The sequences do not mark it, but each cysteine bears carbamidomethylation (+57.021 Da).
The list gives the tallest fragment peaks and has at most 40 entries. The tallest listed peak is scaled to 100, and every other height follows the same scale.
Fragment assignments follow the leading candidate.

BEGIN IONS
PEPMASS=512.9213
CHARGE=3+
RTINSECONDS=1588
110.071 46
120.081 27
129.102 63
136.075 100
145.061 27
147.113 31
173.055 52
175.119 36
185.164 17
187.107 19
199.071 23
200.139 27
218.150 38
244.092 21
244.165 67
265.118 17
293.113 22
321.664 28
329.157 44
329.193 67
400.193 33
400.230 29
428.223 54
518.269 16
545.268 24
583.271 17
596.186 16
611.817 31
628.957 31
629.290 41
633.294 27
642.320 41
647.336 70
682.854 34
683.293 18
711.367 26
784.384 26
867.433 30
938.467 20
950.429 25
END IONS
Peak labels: {"y13^2+": 647.34, "y3": 329.19, "b2": 173.06, "y6": 642.32, "y1": 175.12, "y14^2+": 682.85, "y12^2+": 611.82, "y6^2+": 321.66, "a2": 145.06, "b14^2+": 633.29, "y15^2+": 711.37, "y5": 545.27, "b3": 244.09, "y10": 938.47}
Proposed peptide: N[+0.9840]GAAQRPGAAPTDGPR [secure, 99%]
Bonds covered: 10 of 15; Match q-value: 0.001; From protein: Ceramide synthase 4 (CERS4, Q5E9R6); Order not shown by the fragments: Q5-R6, P7-A10, T12-D13

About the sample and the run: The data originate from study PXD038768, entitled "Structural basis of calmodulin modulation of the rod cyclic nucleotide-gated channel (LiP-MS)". Derived from Bos taurus. Sample conditions: material: rod outer segment membranes. Proteins were proteolysed with trypsin. These are HCD spectra acquired on Orbitrap Exploris 480.